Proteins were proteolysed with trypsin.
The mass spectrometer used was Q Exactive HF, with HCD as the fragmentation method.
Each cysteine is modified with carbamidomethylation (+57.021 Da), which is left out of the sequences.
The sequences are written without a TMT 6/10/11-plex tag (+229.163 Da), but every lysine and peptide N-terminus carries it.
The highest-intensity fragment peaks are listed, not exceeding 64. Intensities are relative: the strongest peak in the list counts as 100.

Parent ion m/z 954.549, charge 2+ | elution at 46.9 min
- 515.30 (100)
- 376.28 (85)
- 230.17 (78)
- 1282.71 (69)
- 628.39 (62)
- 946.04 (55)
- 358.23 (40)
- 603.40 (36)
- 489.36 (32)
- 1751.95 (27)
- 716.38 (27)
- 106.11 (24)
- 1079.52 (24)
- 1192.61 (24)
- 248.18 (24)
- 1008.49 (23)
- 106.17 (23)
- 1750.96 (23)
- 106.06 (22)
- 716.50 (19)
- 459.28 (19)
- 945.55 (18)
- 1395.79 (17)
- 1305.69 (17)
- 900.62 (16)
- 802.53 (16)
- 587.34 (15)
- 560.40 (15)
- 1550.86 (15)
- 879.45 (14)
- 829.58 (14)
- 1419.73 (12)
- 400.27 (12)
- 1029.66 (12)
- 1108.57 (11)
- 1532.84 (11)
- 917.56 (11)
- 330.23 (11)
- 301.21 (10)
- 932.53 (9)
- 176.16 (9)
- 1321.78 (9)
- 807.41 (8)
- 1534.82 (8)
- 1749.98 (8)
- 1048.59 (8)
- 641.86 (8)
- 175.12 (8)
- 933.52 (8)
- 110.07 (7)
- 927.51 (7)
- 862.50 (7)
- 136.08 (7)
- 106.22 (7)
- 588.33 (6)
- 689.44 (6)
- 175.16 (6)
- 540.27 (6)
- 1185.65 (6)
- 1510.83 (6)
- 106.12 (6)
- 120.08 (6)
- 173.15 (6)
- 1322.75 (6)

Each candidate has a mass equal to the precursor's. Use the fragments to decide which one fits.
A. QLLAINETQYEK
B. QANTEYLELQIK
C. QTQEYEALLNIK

It's C: QTQEYEALLNIK. A count of matched b and y ions gives 4 for A, 6 for B and 20 for C.

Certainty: 0.99
Assigned peaks: imm Y 136.08, intact tag 230.17, a1 330.23, b1 358.23, y1 376.28, b2 459.28, y2 489.36, b3 587.34, y3 603.40, b4 716.38, y4 716.50, y5 829.58, b5 879.45, y6 900.62, prec-H2O++ 945.55, prec-NH3++ 946.04, b6 1008.49, y7 1029.66, b7 1079.52, b8 1192.61, b9 1305.69, y9 1321.78, b10 1419.73, b11 1532.84, y11 1550.86